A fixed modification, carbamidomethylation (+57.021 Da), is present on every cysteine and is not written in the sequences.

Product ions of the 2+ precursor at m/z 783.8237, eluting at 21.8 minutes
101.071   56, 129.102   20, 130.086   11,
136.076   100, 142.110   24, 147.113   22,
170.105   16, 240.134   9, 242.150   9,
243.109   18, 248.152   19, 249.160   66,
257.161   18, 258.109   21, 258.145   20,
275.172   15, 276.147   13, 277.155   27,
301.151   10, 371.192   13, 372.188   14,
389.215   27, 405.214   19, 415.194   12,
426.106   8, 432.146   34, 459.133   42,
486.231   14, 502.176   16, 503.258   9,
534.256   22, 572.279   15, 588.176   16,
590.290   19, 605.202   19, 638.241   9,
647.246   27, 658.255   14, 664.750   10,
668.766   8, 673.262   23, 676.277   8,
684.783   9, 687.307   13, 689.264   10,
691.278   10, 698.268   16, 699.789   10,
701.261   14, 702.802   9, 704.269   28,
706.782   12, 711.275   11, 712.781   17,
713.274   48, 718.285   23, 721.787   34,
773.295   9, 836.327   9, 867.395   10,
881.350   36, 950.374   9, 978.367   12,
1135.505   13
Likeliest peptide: YLQEIYNSNNQK plus an iron(III) ion in place of three protons (+52.911 Da), site not determined (90%)
From protein: Fibrinogen gamma chain (Fgg, Q8VCM7) | Position in protein: 134-145 | Neutral mass: 1565.633 Da
Matched peaks:
immonium Y 136.076
a2+ 249.160
immonium Q 101.071
y3+ 389.215
b2+ 277.155
y1+ 147.113
y2-NH3+ 258.145
y1-H2O+ 129.102
b3+ 405.214
y5+ 590.290
y2-H2O+ 257.161
y2+ 275.172
y5-H2O+ 572.279
y4-NH3+ 486.231
y3-NH3+ 372.188
y6-NH3+ 687.307
y1-NH3+ 130.086
y7+ 867.395
y4+ 503.258

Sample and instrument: This sample is of Mus musculus origin. The protein sample was treated with trypsin for digestion. The spectra were recorded with HCD fragmentation.